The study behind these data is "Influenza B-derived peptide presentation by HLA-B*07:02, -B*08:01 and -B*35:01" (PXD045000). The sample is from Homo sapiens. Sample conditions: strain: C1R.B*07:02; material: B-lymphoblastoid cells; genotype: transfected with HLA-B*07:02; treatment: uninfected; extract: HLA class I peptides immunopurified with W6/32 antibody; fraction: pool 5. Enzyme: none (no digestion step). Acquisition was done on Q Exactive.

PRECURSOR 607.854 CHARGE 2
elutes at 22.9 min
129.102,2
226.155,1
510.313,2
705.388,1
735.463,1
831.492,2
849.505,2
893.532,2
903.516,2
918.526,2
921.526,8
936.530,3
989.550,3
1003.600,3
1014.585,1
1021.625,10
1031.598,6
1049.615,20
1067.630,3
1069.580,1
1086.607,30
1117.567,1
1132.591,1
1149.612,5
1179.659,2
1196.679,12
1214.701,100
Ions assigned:
ion	m/z
y(6)+	705.39
y(8)+ +QR	989.55
y(9)+ +P	1086.61
b(2)+ +KP	226.16
b(4)+ +QR	510.31
b(6)+ +PK	735.46
b(7)+ +N	849.51
b(8)+ +S	936.53
b(9)+ +L	1049.62
y(9)-NH3+	1069.58
b(7)-H2O+	831.49
b(8)-H2O+	918.53
b(9)-H2O+	1031.60
a(9)+	1021.63
p+	1214.70
Putative peptide: KPQRPKNSLF
Confidence: near certain, 99%
Molecular formula: C55H91N17O14 | Matched intensity: 81% | Cleavages seen: 7 of 9 | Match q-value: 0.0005 | Organism: Homo sapiens | Neutral mass: 1213.693 Da